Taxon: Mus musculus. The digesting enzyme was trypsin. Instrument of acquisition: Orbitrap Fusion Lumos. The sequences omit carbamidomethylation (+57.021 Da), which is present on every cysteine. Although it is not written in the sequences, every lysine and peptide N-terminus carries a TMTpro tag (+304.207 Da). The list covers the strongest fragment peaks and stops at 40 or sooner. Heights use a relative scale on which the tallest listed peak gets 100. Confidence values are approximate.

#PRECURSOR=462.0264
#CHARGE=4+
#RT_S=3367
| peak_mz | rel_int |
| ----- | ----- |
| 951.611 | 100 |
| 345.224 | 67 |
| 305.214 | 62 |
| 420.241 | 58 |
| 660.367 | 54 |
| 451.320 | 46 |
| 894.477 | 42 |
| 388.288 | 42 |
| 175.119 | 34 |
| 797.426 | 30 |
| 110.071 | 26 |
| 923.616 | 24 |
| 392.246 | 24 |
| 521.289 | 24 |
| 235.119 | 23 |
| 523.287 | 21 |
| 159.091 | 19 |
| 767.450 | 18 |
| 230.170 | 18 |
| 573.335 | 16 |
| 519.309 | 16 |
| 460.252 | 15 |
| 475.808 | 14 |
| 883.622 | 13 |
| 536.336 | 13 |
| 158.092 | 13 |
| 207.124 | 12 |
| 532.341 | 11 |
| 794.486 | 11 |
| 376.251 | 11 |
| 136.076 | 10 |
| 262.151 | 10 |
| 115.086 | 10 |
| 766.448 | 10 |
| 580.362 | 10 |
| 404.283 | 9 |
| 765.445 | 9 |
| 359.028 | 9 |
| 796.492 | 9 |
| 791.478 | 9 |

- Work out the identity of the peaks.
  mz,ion
175.119,y1
345.224,y3
460.252,y4
573.335,y5
660.367,y6
797.426,y7
894.477,y8
420.241,b1
519.309,b2
951.611,b3
158.092,y1-NH3
392.246,a1
923.616,a3
207.124,internal PH-CO
235.119,internal PH
110.071,immonium H
305.214,tag ion

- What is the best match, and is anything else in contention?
  DVKPHSLDGLR
Certainty: 0.99

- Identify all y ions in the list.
  y1, y3, y4, y5, y6, y7 and y8.

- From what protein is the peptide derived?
  Transmembrane 9 superfamily member 1 (Tm9sf1, Q9DBU0), residues 183 to 193.

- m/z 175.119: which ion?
  The ion y1 gives the peak at m/z 175.119; it corresponds to the last residue (R), charge 1+.